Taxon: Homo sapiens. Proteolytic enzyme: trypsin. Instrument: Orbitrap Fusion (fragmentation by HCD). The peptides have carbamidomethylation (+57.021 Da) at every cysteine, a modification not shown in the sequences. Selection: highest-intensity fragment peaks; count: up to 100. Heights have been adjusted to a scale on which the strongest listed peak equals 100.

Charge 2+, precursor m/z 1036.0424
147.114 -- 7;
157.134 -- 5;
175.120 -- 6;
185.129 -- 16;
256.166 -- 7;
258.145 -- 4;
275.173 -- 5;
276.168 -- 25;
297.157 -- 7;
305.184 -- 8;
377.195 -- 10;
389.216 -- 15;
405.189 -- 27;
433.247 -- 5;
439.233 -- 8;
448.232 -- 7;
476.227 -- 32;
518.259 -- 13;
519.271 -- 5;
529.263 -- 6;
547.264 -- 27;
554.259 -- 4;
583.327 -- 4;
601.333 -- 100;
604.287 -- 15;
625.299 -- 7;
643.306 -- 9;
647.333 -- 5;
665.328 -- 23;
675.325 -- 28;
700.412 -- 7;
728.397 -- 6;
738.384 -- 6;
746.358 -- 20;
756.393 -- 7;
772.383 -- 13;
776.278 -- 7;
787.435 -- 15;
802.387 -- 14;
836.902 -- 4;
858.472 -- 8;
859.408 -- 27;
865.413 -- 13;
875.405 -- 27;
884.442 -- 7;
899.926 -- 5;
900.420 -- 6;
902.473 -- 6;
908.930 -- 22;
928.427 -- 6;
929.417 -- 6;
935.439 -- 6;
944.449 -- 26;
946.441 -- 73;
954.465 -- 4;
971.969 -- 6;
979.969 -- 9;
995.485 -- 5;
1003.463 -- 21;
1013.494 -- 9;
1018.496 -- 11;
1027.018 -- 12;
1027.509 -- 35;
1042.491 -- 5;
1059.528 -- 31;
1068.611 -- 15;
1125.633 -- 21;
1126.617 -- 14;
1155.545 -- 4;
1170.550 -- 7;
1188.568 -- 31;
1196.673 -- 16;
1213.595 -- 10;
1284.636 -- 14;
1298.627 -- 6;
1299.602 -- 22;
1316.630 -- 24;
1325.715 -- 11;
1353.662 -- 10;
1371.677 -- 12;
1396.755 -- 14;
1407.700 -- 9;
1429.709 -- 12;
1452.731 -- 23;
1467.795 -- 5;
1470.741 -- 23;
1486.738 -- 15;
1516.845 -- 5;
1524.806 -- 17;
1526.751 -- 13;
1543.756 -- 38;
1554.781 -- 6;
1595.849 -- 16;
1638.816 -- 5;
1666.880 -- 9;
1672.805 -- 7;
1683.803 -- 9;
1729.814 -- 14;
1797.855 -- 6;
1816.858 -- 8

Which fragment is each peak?
y1 (147.11) | y3 (305.18) | y4 (433.25) | y6 (601.33) | y8 (787.44) | y9 (858.47) | y11 (1068.61) | y12 (1125.63) | y13 (1196.67) | y14 (1325.72) | y15 (1396.76) | y16 (1467.80) | y17 (1524.81) | y18 (1595.85) | y19 (1666.88) | y20(2+) (902.47) | b4 (405.19) | b5 (476.23) | b6 (547.26) | b7 (604.29) | b8 (675.33) | b9 (746.36) | b10 (875.41) | b11 (946.44) | b12 (1003.46) | b14 (1213.60) | b15 (1284.64) | b16 (1371.68) | b17 (1470.74) | b19 (1638.82) | y6-18 (583.33) | b11-18 (928.43) | b11-17 (929.42) | b16-18 (1353.66) | b17-18 (1452.73) | b22-17(2+) (954.47) | a4 (377.20) | a5 (448.23) | a6 (519.27) | a8 (647.33) | internal ASV (258.15) | internal PAQ (297.16)

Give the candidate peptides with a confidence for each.
[-17.0265]-QGVHAAGAAEAGPLASVPAQSAK
ID confidence: confident
Alternatives: none close
Apparently also in the isolation window: LAASGEGGLQELSGHFENQK [z=2] - b2 (185.13) | b3 (256.17) | y2 (275.17) | y3 (389.22) | y4 (518.26) | b6 (529.26) | b8 (643.31) | y5 (665.33) | b9 (756.39) | y6 (802.39) | y7 (859.41) | b11 (1013.49) | y9 (1059.53) | y10 (1188.57) | y11 (1316.63) | b15 (1407.70) | y12 (1429.71) | y13 (1486.74) | y14 (1543.76) | y15 (1672.81) | b17 (1683.80) | y16 (1729.81) | b18 (1797.86) | y17 (1816.86)